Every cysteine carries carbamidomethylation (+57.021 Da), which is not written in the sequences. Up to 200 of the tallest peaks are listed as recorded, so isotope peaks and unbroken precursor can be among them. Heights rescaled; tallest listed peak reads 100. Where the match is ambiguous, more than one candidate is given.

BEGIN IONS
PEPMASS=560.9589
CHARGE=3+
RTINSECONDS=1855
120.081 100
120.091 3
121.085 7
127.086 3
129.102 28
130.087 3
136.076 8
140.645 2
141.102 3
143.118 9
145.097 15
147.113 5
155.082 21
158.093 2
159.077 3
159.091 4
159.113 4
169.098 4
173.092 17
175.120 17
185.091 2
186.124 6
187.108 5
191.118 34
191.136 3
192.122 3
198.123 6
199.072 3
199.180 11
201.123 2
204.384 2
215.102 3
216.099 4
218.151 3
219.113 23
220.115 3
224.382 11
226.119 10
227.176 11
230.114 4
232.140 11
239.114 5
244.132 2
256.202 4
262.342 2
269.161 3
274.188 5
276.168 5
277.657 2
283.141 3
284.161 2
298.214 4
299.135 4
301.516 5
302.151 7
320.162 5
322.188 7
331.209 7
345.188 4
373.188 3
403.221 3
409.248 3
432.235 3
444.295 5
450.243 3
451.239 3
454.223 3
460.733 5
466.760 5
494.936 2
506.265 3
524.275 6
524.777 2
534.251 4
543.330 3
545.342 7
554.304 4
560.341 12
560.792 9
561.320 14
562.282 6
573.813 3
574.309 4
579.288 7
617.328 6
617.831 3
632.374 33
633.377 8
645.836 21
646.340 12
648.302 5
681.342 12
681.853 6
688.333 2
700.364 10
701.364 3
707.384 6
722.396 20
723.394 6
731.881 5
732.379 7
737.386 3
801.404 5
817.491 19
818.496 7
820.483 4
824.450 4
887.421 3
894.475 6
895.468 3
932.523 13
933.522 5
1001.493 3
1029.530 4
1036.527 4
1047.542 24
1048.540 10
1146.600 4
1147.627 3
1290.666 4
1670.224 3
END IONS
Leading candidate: FATAGSVDDGKSTLVGR
Certainty: very strong
Alternatives: -
Monoisotopic mass: 1679.8479 Da | Mass error: +4.2 ppm | Matched intensity: 59% | Cleavages seen: 14 of 16 | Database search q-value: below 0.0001 | From protein: sulfate adenylyltransferase (OGH68_29610, A0ABY6IEA2) | Position in protein: 20-36
Assigned peaks:
* 120.081 = immonium F
* 121.085 = immonium F 13C
* 145.097 = internal-AT-28
* 155.082 = internal-AT-18
* 158.093 = y1-17
* 159.113 = internal-SV-28
* 169.098 = internal-SV-18
* 173.092 = internal-AT
* 175.120 = y1
* 186.124 = internal-GK
* 187.108 = internal-SV
* 191.118 = a2
* 192.122 = a2 13C
* 215.102 = internal-VD
* 216.099 = internal-AGS
* 219.113 = b2
* 220.115 = b2 13C
* 226.119 = internal-ATA-18
* 230.114 = internal-TAG
* 232.140 = y2
* 244.132 = internal-ATA
* 302.151 = b3-18
* 320.162 = b3
* 331.209 = y3
* 373.188 = b4-18
* 409.248 = y8^2
* 444.295 = y4
* 466.760 = y9^2
* 524.275 = y10^2
* 524.777 = y10^2 13C
* 545.342 = y5
* 573.813 = y11^2
* 617.328 = y12^2
* 617.831 = y12^2 13C
* 632.374 = y6
* 633.377 = y6 13C
* 645.836 = y13^2
* 646.340 = y13^2 13C
* 731.881 = y15^2
* 732.379 = y15^2 13C
* 817.491 = y8
* 818.496 = y8 13C
* 932.523 = y9
* 933.522 = y9 13C
* 1029.530 = y10-18
* 1047.542 = y10
* 1048.540 = y10 13C
* 1146.600 = y11
* 1290.666 = y13

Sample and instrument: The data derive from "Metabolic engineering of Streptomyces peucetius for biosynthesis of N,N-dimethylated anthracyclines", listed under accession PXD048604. Species: Streptomyces peucetius subsp. caesius. Cleavage enzyme: trypsin. Fragment spectra were generated by HCD and measured on Q Exactive HF.